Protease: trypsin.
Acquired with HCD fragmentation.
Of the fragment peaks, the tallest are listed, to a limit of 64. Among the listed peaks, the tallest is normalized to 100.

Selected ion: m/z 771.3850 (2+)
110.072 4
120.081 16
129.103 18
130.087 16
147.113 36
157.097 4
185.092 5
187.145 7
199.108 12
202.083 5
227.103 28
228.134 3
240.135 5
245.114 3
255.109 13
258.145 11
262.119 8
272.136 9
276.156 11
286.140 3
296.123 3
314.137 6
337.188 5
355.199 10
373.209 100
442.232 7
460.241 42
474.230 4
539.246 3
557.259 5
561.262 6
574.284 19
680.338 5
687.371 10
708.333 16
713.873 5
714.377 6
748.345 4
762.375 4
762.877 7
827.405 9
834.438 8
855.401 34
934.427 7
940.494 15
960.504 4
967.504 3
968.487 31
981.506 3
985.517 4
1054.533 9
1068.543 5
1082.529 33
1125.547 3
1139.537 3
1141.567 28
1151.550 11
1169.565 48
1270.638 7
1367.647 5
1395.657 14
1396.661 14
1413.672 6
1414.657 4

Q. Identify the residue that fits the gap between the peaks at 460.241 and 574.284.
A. The gap is 114.043, which matches asparagine (N), residue mass 114.043.

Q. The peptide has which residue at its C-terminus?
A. It is lysine (K).

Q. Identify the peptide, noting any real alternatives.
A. DRTTSFFLNSPEK (99%)

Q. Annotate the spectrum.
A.
* 373.209 = y3
* 1169.565 = b10
* 460.241 = y4
* 147.113 = y1
* 855.401 = b7
* 1082.529 = b9
* 968.487 = b8
* 227.103 = int(PE)
* 1141.567 = a10
* 574.284 = y5
* 129.103 = y1-H2O
* 130.087 = y1-NH3
* 708.333 = b6
* 120.081 = immonium F
* 940.494 = a8
* 1396.661 = b12 M+1
* 1395.657 = b12
* 255.109 = b2-NH3
* 199.108 = int(PE-CO)
* 258.145 = y2-H2O
* 276.156 = y2
* 1151.550 = b10-H2O
* 687.371 = y6
* 355.199 = y3-H2O
* 1054.533 = a9
* 827.405 = a7
* 272.136 = b2
* 834.438 = y7
* 442.232 = y4-H2O
* 1270.638 = y11
* 762.877 = precursor-NH3²⁺
* 314.137 = int(SPE)
* 714.377 = y12²⁺ M+1
* 561.262 = b5
* 680.338 = a6
* 557.259 = y5-NH3
* 713.873 = y12²⁺
* 1068.543 = y9
* 185.092 = int(SP)
* 202.083 = int(NS)
* 762.375 = precursor-H2O²⁺
* 474.230 = b4
* 157.097 = int(SP-CO)
* 228.134 = int(LN)
* 981.506 = y8
* 296.123 = int(SPE-H2O)